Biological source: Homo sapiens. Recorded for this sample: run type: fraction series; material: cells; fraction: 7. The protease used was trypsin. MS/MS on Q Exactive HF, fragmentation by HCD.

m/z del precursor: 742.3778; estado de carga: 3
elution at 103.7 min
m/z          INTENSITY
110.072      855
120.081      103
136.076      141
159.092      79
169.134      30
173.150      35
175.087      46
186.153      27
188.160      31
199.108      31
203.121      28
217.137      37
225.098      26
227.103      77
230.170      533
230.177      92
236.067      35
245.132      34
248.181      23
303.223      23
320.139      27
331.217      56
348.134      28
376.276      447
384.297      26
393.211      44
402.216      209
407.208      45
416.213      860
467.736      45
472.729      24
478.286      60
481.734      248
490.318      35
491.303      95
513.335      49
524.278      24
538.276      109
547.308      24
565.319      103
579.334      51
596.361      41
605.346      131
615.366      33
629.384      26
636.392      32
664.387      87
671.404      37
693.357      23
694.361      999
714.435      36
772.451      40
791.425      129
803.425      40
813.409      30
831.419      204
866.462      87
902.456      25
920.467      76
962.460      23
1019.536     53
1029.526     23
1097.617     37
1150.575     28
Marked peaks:
376.276	y1 +K[TMT6plex]
491.303	y2 +D
605.346	y3 +N
791.425	y4 +W
920.467	y5 +E
1019.536	y6 +V
1150.575	y7 +M
331.217	b1 +[TMT6plex]-T
478.286	b2 +F
579.334	b3 +T
694.361	b4 +D
831.419	b5 +H
416.213	b5^2
962.460	b6 +M
481.734	b6^2
538.276	b7^2 +L
902.456	y5-H2O
813.409	b5-H2O
407.208	b5-H2O^2
472.729	b6-H2O^2
303.223	a1
803.425	a5
217.137	int(ML-CO)
245.132	int(ML)
110.072	imm(H)
120.081	imm(F)
159.092	imm(W)
230.170	tag ion
Possible sequences: {"[TMT6plex]-TFTDHMLMVEWNDK[TMT6plex]": 0.99}
PTMs: a TMT 6/10/11-plex tag on the N-terminus and a TMT 6/10/11-plex tag on K14; Calculated mass: 2224.1062 Da; Precursor error: +2.4 ppm; Matched intensity: 76%; Taxon: Homo sapiens